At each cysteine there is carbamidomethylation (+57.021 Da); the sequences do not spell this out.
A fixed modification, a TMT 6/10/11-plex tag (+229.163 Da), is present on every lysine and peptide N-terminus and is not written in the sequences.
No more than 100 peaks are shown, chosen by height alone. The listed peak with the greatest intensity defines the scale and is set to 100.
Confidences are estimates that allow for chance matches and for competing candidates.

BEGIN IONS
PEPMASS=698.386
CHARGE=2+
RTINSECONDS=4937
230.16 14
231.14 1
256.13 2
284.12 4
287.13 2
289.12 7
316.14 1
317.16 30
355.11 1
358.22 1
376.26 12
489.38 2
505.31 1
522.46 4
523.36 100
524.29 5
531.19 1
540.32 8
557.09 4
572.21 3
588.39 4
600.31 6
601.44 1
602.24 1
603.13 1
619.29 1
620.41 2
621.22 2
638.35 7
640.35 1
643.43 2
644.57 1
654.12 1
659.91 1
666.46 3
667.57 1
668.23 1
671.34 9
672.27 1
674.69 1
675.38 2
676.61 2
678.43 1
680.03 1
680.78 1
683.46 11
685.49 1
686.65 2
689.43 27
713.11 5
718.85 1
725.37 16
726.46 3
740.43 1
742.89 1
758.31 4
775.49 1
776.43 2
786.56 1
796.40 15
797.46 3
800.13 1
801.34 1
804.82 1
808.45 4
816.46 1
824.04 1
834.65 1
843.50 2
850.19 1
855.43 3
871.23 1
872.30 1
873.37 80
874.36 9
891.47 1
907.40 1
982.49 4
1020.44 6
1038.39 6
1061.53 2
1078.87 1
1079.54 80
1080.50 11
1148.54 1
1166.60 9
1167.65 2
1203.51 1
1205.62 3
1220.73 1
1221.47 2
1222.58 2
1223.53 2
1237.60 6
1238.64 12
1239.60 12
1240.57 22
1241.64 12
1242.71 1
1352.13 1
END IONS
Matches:
#1 SPWASDFK (very strong)
Matched intensity: 69%
Backbone bonds with an ion: 7 of 7
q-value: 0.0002
Organism: Homo sapiens
Neutral mass: 1394.757 Da
Residues the ladder does not order: none
Peak assignments: 376.26 -> y1, 523.36 -> y2, 638.35 -> y3, 725.37 -> y4, 796.40 -> y5, 982.49 -> y6, 1079.54 -> y7, 540.32 -> y7(2+), 317.16 -> b1, 600.31 -> b3, 671.34 -> b4, 758.31 -> b5, 873.37 -> b6, 1020.44 -> b7, 621.22 -> y3-NH3, 1061.53 -> y7-H2O, 855.43 -> b6-H2O, 289.12 -> a1, 572.21 -> a3, 643.43 -> a4, 689.43 -> parent-H2O(2+), 524.29 -> y2+i, 601.44 -> b3+i, 672.27 -> b4+i, 726.46 -> y4+i, 797.46 -> y5+i, 874.36 -> b6+i, 1080.50 -> y7+i

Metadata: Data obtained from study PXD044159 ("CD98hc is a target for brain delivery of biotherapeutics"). This one is from Homo sapiens. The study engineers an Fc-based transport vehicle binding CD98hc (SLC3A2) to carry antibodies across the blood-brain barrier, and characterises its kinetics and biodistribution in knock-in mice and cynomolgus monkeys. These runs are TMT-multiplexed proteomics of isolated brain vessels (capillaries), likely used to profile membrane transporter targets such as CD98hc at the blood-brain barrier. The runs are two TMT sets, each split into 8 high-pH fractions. The protease here was trypsin. MS instrument: Orbitrap Fusion | fragmentation: CID. Fragment masses are of low resolution, good to about 0.5 m/z.